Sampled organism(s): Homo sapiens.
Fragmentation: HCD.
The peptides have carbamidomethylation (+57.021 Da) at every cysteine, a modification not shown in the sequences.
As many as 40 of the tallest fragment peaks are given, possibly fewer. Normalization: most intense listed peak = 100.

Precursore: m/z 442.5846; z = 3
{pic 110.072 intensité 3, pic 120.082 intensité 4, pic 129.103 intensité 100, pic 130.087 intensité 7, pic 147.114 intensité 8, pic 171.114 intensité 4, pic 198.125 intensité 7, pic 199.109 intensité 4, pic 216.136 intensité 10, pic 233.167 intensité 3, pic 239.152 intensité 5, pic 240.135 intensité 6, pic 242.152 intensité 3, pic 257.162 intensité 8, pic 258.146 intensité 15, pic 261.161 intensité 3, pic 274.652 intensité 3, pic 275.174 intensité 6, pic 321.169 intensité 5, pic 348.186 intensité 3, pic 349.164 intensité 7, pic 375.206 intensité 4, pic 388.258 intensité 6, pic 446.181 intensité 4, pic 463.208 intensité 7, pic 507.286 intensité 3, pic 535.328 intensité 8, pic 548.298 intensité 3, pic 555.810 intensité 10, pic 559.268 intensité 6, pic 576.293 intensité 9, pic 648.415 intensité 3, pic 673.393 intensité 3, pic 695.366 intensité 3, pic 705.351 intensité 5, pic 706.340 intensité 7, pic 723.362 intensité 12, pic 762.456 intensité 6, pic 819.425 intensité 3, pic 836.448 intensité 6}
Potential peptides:
#1 SKPGGHNLFIQK | firm, 99%
Formula: C60H96N18O16; Calculated monoisotopic mass: 1324.7252 Da; Mass error: +5.1 ppm; Intensity explained: 73%; Bond coverage: 8 of 11; Protein: Guanylate-binding protein 5 (GBP5, Q96PP8); Location: 426-437; Precursor neutral mass: 1324.732 Da; Order not shown by the fragments: S1-K2, G4-H6
Identified fragments: y1+ = 147.114, y2+ = 275.174, y3+ = 388.258, y4+ = 535.328, y5+ = 648.415, y6+ = 762.456, y9++ = 507.286, y10++ = 555.810, b2+ = 216.136, y1-H2O+ = 129.103, y1-NH3+ = 130.087, y2-H2O+ = 257.162, y2-NH3+ = 258.146, b2-H2O+ = 198.125, b2-NH3+ = 199.109, PGGH internal = 349.164, NLF internal = 375.206, PGGHN internal = 463.208, PGGHNL internal = 576.293, imm H = 110.072, imm F = 120.082